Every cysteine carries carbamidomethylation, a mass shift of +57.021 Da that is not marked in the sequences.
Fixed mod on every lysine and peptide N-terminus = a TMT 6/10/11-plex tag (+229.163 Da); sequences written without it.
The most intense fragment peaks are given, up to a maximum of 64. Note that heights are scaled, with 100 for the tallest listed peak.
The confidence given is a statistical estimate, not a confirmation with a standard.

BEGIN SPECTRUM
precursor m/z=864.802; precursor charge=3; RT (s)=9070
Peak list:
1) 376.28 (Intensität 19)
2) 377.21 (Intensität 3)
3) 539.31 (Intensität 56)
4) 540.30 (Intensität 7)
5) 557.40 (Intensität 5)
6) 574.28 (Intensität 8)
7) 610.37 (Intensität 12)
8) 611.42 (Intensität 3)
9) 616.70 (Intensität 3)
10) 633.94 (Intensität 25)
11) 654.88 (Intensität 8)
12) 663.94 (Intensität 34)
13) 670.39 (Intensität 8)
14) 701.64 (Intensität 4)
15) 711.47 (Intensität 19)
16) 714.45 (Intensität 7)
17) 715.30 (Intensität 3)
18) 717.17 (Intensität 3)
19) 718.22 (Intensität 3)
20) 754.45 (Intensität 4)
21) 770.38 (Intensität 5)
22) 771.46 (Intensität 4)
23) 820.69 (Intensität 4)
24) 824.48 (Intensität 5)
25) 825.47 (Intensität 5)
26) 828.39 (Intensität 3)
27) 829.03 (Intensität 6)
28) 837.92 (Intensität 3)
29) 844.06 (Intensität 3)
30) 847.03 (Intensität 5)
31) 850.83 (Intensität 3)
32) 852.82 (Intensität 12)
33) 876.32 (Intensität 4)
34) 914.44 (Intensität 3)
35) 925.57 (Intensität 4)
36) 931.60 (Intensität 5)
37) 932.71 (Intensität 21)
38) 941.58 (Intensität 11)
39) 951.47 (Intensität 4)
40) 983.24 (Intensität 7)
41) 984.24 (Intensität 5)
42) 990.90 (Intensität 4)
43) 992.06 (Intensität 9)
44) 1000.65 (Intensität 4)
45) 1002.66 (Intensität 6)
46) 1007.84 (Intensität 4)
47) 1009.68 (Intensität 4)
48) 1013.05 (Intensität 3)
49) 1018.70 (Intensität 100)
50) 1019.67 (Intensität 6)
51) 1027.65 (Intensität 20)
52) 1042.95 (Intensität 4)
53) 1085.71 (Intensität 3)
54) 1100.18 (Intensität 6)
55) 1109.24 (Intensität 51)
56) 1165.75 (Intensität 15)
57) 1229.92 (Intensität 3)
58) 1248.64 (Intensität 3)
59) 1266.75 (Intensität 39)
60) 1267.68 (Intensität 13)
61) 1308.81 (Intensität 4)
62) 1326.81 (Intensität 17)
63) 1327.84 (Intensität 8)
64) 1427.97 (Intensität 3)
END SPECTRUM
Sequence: TIIITCSFTPGSCTLTAYK
Match confidence: 99%
Molecular formula: C110[13C]8H192N24[15N]2O34S2; Calculated monoisotopic mass: 2591.3745 Da; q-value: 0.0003; From protein: Pre-mRNA-processing-splicing factor 8 (PRPF8, Q6P2Q9); Taxon: Homo sapiens; Neutral mass: 2591.384 Da
Fragment assignments: 376.28 -> y(1); 539.31 -> y(2); 610.37 -> y(3); 711.47 -> y(4); 824.48 -> y(5); 925.57 -> y(6); 1085.71 -> y(7); 1326.81 -> y(10); 663.94 -> y(10)++; 1427.97 -> y(11); 714.45 -> y(11)++; 557.40 -> b(3); 670.39 -> b(4); 931.60 -> b(6); 1165.75 -> b(8); 1266.75 -> b(9); 633.94 -> b(9)++; 941.58 -> b(15)++; 992.06 -> b(16)++; 1027.65 -> b(17)++; 1109.24 -> b(18)++; 654.88 -> y(10)-H2O++; 1000.65 -> b(7)-H2O; 932.71 -> b(15)-H2O++; 1018.70 -> y(16)++ or b(7); 377.21 -> y(1) isotope; 540.30 -> y(2) isotope; 611.42 -> y(3) isotope; 1267.68 -> b(9) isotope; 1327.84 -> y(10) isotope

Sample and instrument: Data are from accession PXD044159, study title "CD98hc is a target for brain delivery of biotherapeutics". The sample comes from Homo sapiens. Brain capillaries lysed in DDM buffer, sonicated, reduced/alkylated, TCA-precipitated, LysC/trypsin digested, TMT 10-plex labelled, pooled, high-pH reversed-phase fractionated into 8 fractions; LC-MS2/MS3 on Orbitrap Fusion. The protein sample was treated with trypsin for digestion. Recorded with CID fragmentation (instrument: Orbitrap Fusion). Low-resolution MS/MS; allow 0.5 m/z on fragment masses.